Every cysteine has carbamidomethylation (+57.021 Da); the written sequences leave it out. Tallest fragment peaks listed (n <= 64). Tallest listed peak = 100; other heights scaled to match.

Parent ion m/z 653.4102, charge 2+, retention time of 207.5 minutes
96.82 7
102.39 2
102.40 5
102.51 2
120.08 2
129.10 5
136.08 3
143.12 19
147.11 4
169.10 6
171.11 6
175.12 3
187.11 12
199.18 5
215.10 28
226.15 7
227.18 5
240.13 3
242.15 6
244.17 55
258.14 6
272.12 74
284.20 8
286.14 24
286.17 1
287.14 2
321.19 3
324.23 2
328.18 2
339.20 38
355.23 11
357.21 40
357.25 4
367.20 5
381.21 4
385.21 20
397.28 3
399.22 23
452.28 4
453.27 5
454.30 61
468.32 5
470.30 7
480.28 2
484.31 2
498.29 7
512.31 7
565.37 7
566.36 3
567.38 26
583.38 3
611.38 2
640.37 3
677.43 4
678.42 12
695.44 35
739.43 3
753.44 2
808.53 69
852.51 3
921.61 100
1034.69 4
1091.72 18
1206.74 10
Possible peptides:
  VDGILLQLPLPK [99%]
Formula: C62H108N14O16 | Error: -0.7 ppm | Bonds covered: 11 of 11 | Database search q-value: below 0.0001 | Observed mass: 1304.806 Da
Explained peaks:
96.82 7 ?
102.39 2 ?
102.40 5 ?
102.51 2 ?
120.08 2 ?
129.10 5 y1-18
136.08 3 ?
143.12 19 internal GI-28
147.11 4 y1
169.10 6 ?
171.11 6 internal GI
175.12 3 ?
187.11 12 a2
199.18 5 internal IL-28
215.10 28 b2
226.15 7 y2-18
227.18 5 internal IL
240.13 3 ?
242.15 6 internal LQ
244.17 55 y2
258.14 6 ?
272.12 74 b3
284.20 8 internal GIL
286.14 24 internal DGI
286.17 1 ?
287.14 2 ?
321.19 3 ?
324.23 2 internal LPL
328.18 2 ?
339.20 38 internal QLP
355.23 11 internal LLQ
357.21 40 a4
357.25 4 y3
367.20 5 b4-18
381.21 4 ?
385.21 20 b4
397.28 3 internal GILL
399.22 23 internal DGIL
452.28 4 internal LQLP
453.27 5 ?
454.30 61 y4
468.32 5 internal ILLQ
470.30 7 a5
480.28 2 b5-18
484.31 2 ?
498.29 7 b5
512.31 7 ?
565.37 7 ?
566.36 3 ?
567.38 26 y5
583.38 3 a6
611.38 2 b6
640.37 3 ?
677.43 4 ?
678.42 12 ?
695.44 35 y6
739.43 3 b7
753.44 2 ?
808.53 69 y7
852.51 3 b8
921.61 100 y8
1034.69 4 y9
1091.72 18 y10
1206.74 10 y11

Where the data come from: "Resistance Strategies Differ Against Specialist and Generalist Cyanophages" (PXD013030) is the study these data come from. Sample conditions: organism: Synechococcus; treatment: uninfected. The protease used was trypsin. MS instrument: Q Exactive | fragmentation: HCD.